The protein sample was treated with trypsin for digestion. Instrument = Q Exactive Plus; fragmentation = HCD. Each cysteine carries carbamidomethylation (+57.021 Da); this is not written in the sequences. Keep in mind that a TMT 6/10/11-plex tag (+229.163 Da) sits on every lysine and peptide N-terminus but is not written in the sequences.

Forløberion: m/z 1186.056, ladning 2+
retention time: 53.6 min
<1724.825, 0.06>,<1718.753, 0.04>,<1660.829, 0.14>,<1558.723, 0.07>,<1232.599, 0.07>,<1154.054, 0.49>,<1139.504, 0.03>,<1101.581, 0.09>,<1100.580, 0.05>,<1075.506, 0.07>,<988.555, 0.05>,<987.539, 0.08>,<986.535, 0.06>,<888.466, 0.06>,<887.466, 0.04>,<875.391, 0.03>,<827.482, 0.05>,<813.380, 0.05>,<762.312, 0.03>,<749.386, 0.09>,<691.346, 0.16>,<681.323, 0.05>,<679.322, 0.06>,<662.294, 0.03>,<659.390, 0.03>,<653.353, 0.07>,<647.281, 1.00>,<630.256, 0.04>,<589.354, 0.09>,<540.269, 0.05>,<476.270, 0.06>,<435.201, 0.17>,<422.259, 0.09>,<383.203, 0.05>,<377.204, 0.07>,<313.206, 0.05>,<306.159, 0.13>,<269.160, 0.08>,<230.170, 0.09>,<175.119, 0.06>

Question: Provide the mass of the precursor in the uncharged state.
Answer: Subtract 1.00728 from the m/z and multiply the result by 2: 2370.097 Da.

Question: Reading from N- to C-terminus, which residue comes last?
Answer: R = arginine.

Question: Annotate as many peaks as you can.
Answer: y1 175.119, y2 306.159, y3 435.201, y5 647.281, y6 762.312, y7 875.391, y10 1232.599, y13 1558.723, y14 1718.753, b1 377.204, b2 540.269, b3 653.353, b4 813.380, b7 1139.504, b12 1724.825, y5-NH3 630.256, b2-CH4SO 476.270, b3-CH4SO 589.354, b4-CH4SO 749.386, b7-CH4SO 1075.506, b12-CH4SO 1660.829, parent-CH4SO^2 1154.054, whole tag 230.170

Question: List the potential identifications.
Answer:
  M(ox)YICPNDLMILDPDEMR (prob. 99%)

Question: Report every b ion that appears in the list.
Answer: b1, b2, b3, b4, b7 and b12.

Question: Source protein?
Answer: Adenylyl-sulfate reductase subunit beta (aprB, A0A6P1ZM66), residues 22 to 38.

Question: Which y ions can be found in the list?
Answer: y1, y2, y3, y5, y6, y7, y10, y13 and y14.